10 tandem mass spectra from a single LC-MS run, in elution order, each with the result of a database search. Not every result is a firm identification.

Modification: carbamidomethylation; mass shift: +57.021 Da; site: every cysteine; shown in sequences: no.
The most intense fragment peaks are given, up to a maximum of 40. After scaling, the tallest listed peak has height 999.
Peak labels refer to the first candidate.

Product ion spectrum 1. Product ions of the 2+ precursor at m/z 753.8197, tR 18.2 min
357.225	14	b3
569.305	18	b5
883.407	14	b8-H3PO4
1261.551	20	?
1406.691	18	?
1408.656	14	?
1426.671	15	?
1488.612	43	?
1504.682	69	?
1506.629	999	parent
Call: SIRPDNMS(+79.97)EYSK 0.45; else SIRPDNMSEY(+79.97)SK 0.25; else SIRPDNMSEYS(+79.97)K 0.20

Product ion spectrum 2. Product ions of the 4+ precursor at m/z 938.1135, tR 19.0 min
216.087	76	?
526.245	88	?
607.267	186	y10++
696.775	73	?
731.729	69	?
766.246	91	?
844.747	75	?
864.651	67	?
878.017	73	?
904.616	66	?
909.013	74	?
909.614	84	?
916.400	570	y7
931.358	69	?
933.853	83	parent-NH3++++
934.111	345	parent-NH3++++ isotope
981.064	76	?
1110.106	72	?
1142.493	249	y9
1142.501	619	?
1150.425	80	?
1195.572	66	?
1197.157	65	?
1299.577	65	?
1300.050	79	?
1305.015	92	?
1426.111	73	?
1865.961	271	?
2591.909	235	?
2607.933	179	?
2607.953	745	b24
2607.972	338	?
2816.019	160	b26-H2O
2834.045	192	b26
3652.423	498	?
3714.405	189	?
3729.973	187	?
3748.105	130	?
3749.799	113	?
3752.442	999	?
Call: QRS(+79.97)DDES(+79.97)PSTSSGSSDADQRDPAAPEPEEQEER 0.10; else QRSDDES(+79.97)PSTSSGSS(+79.97)DADQRDPAAPEPEEQEER 0.05; else QRSDDES(+79.97)PSTSSGS(+79.97)SDADQRDPAAPEPEEQEER 0.05; else QRSDDES(+79.97)PSTSS(+79.97)GSSDADQRDPAAPEPEEQEER 0.05; else something unlisted 0.75

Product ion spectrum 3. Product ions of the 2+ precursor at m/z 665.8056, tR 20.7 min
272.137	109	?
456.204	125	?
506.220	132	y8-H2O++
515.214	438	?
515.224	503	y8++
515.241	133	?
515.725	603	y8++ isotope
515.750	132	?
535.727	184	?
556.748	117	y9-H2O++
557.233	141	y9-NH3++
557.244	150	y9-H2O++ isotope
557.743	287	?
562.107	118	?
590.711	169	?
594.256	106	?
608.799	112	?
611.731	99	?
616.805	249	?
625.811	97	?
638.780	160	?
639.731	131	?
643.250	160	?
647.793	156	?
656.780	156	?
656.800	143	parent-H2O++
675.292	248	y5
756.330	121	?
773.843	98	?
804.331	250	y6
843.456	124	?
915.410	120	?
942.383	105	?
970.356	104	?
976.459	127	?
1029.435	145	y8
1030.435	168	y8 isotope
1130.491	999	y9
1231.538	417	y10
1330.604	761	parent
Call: VTTPQEGY(+79.97)ISR 0.98

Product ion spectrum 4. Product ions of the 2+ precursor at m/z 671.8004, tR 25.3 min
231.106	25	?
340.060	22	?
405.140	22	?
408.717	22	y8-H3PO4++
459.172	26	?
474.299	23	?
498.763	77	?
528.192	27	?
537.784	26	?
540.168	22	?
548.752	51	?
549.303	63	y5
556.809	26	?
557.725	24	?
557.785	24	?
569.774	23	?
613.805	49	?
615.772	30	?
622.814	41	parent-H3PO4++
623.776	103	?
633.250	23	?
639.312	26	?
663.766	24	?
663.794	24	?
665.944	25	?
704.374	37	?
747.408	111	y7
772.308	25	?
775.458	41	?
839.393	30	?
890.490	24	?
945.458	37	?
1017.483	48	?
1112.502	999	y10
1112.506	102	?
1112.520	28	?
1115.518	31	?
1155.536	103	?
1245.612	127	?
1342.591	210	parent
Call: TEPTS(+79.97)PTPSAFK 0.85; else something unlisted 0.15

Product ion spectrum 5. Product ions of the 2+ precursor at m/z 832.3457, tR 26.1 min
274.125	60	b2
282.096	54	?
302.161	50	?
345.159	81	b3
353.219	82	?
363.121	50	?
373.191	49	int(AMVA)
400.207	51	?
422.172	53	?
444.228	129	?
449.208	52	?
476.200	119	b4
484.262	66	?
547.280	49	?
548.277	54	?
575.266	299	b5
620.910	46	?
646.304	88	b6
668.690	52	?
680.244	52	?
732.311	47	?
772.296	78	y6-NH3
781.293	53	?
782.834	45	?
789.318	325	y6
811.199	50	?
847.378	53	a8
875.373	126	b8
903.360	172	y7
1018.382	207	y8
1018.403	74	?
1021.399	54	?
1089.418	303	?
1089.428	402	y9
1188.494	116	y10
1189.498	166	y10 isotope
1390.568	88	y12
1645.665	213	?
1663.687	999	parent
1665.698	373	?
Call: LCAMVADNPSY(+79.97)NTK 0.98

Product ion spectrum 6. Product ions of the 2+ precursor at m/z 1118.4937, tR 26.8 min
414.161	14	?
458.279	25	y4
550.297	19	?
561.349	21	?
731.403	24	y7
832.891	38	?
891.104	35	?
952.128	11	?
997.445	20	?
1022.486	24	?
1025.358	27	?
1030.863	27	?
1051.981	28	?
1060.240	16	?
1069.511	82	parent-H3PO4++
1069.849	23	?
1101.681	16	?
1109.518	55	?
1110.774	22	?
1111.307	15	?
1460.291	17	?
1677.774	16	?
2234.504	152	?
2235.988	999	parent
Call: EAGLSQSHDDLS(+79.97)NATATPSVR 0.20; else EAGLSQS(+79.97)HDDLSNATATPSVR 0.20; else EAGLS(+79.97)QSHDDLSNATATPSVR 0.15; else something unlisted 0.45

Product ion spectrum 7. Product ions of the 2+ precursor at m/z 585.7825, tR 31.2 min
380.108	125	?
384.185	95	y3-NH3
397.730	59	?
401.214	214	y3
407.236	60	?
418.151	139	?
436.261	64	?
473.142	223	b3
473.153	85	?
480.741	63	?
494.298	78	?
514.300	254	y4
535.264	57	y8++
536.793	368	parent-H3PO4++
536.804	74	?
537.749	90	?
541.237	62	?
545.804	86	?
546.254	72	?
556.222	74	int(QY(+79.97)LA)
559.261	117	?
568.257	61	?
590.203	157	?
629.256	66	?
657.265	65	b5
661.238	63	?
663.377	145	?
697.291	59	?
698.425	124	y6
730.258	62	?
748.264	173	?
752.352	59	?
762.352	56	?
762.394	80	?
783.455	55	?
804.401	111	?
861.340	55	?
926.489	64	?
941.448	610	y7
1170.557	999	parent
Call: TQY(+79.97)LALPER 0.99

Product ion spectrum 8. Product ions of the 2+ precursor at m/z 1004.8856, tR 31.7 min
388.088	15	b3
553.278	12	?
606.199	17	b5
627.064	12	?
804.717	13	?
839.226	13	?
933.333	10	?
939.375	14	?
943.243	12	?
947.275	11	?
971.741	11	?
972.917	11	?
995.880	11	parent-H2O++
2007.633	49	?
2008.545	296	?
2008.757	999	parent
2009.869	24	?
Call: SGY(+79.97)AFVDCPDEHWAM(+15.99)K 0.40; else S(+79.97)GYAFVDCPDEHWAM(+15.99)K 0.20; else something unlisted 0.40

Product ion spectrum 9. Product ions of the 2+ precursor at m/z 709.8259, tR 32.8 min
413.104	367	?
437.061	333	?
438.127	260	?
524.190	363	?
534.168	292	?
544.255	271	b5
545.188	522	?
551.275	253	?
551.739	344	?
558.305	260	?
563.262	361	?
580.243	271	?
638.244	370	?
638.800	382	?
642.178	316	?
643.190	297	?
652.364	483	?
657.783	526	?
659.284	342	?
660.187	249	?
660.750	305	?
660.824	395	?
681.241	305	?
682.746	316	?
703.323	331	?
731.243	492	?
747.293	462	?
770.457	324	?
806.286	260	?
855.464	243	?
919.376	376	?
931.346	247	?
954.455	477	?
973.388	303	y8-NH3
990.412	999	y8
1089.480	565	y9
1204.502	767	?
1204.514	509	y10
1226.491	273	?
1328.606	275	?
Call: TLDVDATY(+79.97)EIAK 0.85; else something unlisted 0.15

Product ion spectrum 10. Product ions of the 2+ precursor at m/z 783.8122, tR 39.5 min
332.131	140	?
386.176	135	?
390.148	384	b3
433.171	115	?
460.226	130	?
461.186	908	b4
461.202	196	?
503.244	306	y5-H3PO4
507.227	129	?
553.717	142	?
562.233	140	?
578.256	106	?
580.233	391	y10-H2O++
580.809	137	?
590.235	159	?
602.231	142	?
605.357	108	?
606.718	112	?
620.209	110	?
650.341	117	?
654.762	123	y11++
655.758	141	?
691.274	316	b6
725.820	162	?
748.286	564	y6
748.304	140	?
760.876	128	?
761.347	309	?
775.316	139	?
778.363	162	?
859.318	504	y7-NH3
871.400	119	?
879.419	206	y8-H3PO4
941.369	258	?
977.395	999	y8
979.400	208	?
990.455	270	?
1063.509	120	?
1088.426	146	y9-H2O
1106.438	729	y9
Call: (-17.03)-QFMAETQFTS(+79.97)GEK 0.80; else (-17.03)-QFMAETQFT(+79.97)SGEK 0.20

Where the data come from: The specimen is from Homo sapiens. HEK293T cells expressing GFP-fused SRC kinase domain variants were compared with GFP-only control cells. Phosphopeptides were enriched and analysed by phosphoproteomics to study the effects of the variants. Conditions of this sample: strain: HEK293T; material: cell lysate; extract: TiO2 phosphopeptide enrichment. Digestion protease: trypsin.